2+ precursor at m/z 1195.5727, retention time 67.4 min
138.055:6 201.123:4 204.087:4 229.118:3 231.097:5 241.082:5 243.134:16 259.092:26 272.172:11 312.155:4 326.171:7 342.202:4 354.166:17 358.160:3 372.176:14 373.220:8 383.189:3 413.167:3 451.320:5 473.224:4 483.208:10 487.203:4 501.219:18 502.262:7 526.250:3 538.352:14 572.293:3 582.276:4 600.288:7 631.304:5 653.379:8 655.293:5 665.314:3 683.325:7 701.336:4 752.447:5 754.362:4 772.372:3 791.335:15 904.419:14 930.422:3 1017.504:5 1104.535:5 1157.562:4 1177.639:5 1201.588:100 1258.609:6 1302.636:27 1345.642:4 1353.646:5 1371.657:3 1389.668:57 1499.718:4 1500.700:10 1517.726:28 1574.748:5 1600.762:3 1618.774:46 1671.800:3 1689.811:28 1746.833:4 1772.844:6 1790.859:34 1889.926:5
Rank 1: EEIEVTATQSTPSLLC(+57.02)EETPR (secure, 99%)
Modifications: carbamidomethylation on C16
Calculated monoisotopic mass: 2389.1319 Da
Error: -0.4 ppm
Bond coverage: 18 of 20
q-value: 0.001
Species: Rattus norvegicus
Precursor neutral mass: 2389.131 Da
Stretches of unproven order: P20-R21
Interpreted peaks: [(1201.59, "y10"), (1389.67, "y12"), (1618.77, "y14"), (1790.86, "y16"), (1689.81, "y15"), (1517.73, "y13"), (1302.64, "y11"), (259.09, "b2"), (501.22, "b4"), (354.17, "b3-H2O"), (243.13, "internal EI"), (791.34, "y6"), (904.42, "y7"), (372.18, "b3"), (272.17, "y2"), (483.21, "b4-H2O"), (1500.70, "y13-NH3"), (373.22, "y3"), (600.29, "b5"), (683.33, "b6-H2O"), (502.26, "y4"), (1772.84, "y16-H2O"), (1889.93, "y17"), (631.30, "y5"), (1017.50, "y8"), (1104.54, "y9"), (241.08, "b2-H2O"), (231.10, "a2"), (754.36, "b7-H2O"), (1499.72, "y13-H2O"), (201.12, "internal VT"), (342.20, "internal IEV"), (701.34, "b6"), (582.28, "b5-H2O"), (473.22, "a4"), (772.37, "b7"), (1671.80, "y15-H2O"), (572.29, "a5"), (229.12, "internal EV"), (1371.66, "y12-H2O"), (1600.76, "y14-H2O")]

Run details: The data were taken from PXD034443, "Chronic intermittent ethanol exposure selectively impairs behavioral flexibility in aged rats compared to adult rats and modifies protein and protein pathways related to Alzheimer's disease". Origin (species): Rattus norvegicus. The sample: material: hippocampus; time: young adult (8 weeks old at start); tmt mix: ethanol gavage and water gavage rats; fraction: 24. The digesting enzyme was trypsin. MS instrument: Q Exactive HF.